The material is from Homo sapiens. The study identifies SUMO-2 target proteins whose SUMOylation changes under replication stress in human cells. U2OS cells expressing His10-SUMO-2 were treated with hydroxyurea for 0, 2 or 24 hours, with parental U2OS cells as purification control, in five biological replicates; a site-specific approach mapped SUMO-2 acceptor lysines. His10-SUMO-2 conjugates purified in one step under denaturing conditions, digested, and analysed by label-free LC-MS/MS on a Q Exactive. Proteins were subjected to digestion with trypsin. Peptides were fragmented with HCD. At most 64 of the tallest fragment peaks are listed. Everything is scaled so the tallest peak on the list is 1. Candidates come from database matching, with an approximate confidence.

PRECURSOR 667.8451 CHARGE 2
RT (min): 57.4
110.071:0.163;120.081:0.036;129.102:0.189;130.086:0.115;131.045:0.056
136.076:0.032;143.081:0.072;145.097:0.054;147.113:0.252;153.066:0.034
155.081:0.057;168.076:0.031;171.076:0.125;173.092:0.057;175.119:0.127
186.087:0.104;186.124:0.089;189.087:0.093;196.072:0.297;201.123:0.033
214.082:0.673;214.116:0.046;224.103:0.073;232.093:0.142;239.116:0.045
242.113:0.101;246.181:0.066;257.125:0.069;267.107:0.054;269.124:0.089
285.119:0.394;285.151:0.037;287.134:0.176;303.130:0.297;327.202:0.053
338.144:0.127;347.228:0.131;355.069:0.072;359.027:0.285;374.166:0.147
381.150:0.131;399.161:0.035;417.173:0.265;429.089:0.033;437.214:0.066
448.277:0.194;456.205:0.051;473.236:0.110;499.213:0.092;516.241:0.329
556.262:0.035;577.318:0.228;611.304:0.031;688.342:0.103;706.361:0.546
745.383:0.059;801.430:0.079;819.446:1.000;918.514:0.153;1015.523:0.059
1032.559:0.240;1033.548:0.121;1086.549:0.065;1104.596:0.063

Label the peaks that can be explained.
147.113 [y1 +K] | 246.181 [y2 +V] | 347.228 [y3 +T] | 448.277 [y4 +T] | 577.318 [y5 +E] | 706.361 [y6 +E] | 819.446 [y7 +L] | 918.514 [y8 +V] | 1032.559 [y9 +N] | 131.045 [b1 +(carb)-S] | 232.093 [b2 +T] | 303.130 [b3 +A] | 417.173 [b4 +N] | 516.241 [b5 +V] | 129.102 [y1-H2O] | 130.086 [y1-NH3] | 801.430 [y7-H2O] | 1015.523 [y9-NH3] | 214.082 [b2-H2O] | 285.119 [b3-H2O] | 399.161 [b4-H2O] | 499.213 [b5-NH3] | 145.097 [int TA-CO] | 155.081 [int TA-H2O] | 173.092 [int TA] | 186.087 [int AN] | 201.123 [int TV] | 269.124 [int TAN-H2O] | 287.134 [int TAN] | 327.202 [int NVL]

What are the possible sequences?
(carb)-STANVLEETTVK
Reliability: firm
Runners-up: nothing close

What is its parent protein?
Remodeling and spacing factor 1 (RSF1, Q96T23), residues 266 to 277.

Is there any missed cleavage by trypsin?
No site was missed.

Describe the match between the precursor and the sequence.
Theoretical m/z 667.8435; mass error +2.3 ppm.